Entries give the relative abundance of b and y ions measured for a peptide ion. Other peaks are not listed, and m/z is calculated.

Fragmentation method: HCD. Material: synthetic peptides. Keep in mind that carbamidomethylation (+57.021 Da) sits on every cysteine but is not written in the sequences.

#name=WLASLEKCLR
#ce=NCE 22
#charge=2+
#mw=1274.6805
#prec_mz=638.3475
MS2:
175.119, 7 [y_1]
288.203, 4 [y_2]
300.171, 52 [b_2]
371.208, 19 [b_3]
448.234, 13 [y_3]
453.247, 8 [y_7(2+)]
458.240, 8 [b_4]
488.766, 100 [y_8(2+)]
545.308, 27 [y_9(2+)]
571.324, 8 [b_5]
576.329, 21 [y_4]
700.366, 11 [b_6]
705.371, 28 [y_5]
818.455, 15 [y_6]
828.461, 4 [b_7]
905.487, 37 [y_7]
976.524, 96 [y_8]
1089.609, 6 [y_9]
1101.576, 6 [b_9]

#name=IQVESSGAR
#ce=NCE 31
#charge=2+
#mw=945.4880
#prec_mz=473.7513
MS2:
175.119, 4 [y_1]
242.150, 37 [b_2]
246.156, 1 [y_2]
303.178, 3 [y_3]
303.646, 1 [y_6(2+)]
341.218, 3 [b_3]
353.180, 1 [y_7(2+)]
390.210, 6 [y_4]
417.209, 1 [y_8(2+)]
477.242, 21 [y_5]
606.284, 36 [y_6]
705.353, 100 [y_7]
833.411, 9 [y_8]

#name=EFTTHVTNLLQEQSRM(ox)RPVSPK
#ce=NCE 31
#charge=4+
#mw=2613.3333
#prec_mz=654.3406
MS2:
147.113, 12 [y_1]
244.166, 12 [y_2]
277.118, 17 [b_2]
331.198, 3 [y_3]
378.166, 4 [b_3]
401.221, 3 [y_10(3+)]
486.921, 6 [y_12(3+)]
522.261, 4 [b_9(2+)]
524.616, 9 [y_13(3+)]
527.319, 3 [y_5]
562.310, 2 [y_14(3+)]
601.327, 6 [y_10(2+)]
616.273, 6 [b_5]
642.833, 3 [b_11(2+)]
665.848, 22 [y_11(2+)]
667.030, 14 [y_17(3+)]
712.716, 47 [y_18(3+)]
715.341, 8 [b_6]
729.878, 100 [y_12(2+)]
746.399, 27 [y_19(3+)]
780.081, 43 [y_20(3+)]
786.420, 59 [y_13(2+)]
791.066, 12 [b_20(3+)]
823.417, 11 [b_21(3+)]
829.104, 8 [y_21(3+)]
842.962, 11 [y_14(2+)]
899.983, 12 [y_15(2+)]
930.432, 12 [b_8]
950.507, 25 [y_16(2+)]
1000.041, 15 [y_17(2+)]
1043.516, 9 [b_9]
1044.518, 4 [b_17(2+)]
1068.571, 4 [y_18(2+)]

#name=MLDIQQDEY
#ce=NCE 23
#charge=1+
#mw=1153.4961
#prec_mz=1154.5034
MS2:
182.081, 1 [y_1]
245.132, 4 [b_2]
311.124, 3 [y_2]
360.159, 36 [b_3]
426.151, 2 [y_3]
473.243, 29 [b_4]
554.209, 42 [y_4]
601.301, 69 [b_5]
682.268, 80 [y_5]
729.360, 68 [b_6]
795.352, 17 [y_6]
844.387, 69 [b_7]
910.379, 11 [y_7]
973.430, 100 [b_8]